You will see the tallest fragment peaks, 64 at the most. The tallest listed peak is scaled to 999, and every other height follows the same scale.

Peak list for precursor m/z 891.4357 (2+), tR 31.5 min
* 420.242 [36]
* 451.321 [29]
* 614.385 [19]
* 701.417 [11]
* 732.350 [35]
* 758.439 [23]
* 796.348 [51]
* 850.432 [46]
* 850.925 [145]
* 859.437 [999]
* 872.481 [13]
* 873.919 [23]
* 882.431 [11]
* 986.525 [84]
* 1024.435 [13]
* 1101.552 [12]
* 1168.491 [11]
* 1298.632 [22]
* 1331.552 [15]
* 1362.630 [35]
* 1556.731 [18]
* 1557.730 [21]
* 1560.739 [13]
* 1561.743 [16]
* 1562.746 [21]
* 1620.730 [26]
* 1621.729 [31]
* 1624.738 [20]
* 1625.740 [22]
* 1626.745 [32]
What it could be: {"[+304.2071]-DNM[+15.9949]DNNGSYK[+304.2071]": "near certain"}
Modified residues: a TMTpro tag on the N-terminus, oxidation on M3 and a TMTpro tag on K10 | Elemental formula: C61[13C]14H118N16[15N]4O27S | Monoisotopic mass: 1780.8547 Da | Intensity explained: 77% | Bonds covered: 8 of 9 | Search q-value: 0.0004 | Taxon: Plasmodium falciparum | Observed mass: 1780.857 Da
Peak annotations: {"451.321": "y1", "614.385": "y2", "701.417": "y3", "758.439": "y4", "872.481": "y5", "986.525": "y6", "1101.552": "y7", "1362.630": "y9", "420.242": "b1", "796.348": "b4", "1024.435": "b6", "1168.491": "b8", "1331.552": "b9", "1298.632": "y9-CH4SO", "732.350": "b4-CH4SO", "859.437": "p-CH4SO++", "882.431": "p-H2O++"}

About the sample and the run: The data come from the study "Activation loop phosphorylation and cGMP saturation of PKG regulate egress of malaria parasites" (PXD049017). The sample under study is from Plasmodium falciparum 3D7. The sample: strain: 3D7; material: schizonts; treatment: compound 2 for 2 h then washout for 15 min; extract: phosphopeptides (SMOAC TiO2 and Fe-NTA), high pH reversed-phase fraction; tmt mix: PKG-GFP control, pkg T695A and pkg T695E lines (rapamycin treated), 3 biological x 2 technical replicates; fraction: 4. Protease: trypsin. Spectra from Orbitrap Eclipse, fragmentation method CID.